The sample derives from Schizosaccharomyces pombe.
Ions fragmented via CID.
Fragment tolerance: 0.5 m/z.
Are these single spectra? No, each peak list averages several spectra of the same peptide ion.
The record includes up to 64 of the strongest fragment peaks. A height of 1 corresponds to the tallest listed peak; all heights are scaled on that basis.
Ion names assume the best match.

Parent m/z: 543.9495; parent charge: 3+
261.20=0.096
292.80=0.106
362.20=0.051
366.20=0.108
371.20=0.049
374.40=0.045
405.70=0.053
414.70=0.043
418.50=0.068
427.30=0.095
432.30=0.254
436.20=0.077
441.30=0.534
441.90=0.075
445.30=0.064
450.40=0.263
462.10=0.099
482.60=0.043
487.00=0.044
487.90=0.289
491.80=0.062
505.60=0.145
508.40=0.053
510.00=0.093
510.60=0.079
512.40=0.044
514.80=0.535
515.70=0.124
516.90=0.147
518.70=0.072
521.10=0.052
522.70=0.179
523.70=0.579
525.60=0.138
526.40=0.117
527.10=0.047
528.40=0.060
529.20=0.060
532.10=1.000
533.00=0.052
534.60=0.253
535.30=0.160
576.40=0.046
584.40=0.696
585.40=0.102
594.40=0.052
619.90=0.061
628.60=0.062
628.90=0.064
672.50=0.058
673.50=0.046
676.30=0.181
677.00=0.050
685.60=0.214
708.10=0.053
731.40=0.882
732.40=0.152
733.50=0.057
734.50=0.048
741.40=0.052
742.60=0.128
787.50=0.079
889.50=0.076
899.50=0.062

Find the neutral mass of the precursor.
M = (m/z − 1.00728) × 3 = 1628.827 Da.

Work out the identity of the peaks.
261.20: y2
292.80: y5(2+)
366.20: y6(2+)
414.70: b7(2+)
441.30: b8-H2O(2+)
445.30: y8(2+)
450.40: b8(2+)
510.00: y9-H2O(2+)
514.80: b9-H2O(2+)
523.70: b9(2+)
576.40: b5-H2O
584.40: y5
585.40: y5 13C
594.40: b5
628.90: b11(2+)
676.30: b12-H2O(2+)
685.60: b12(2+)
731.40: y6
732.40: y6 13C
741.40: b6
742.60: b13(2+)
889.50: y8
899.50: b8

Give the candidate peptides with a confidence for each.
{"EHLTIM(ox)SAM(ox)PLINK": "99%"}

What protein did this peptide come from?
Probable mitochondrial import receptor subunit tom70 (tom70, O14217), residues 516 to 529.

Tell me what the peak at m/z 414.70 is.
The ion b7(2+) gives the peak at m/z 414.70; it corresponds to the first 7 residues (EHLTIMS), charge 2+.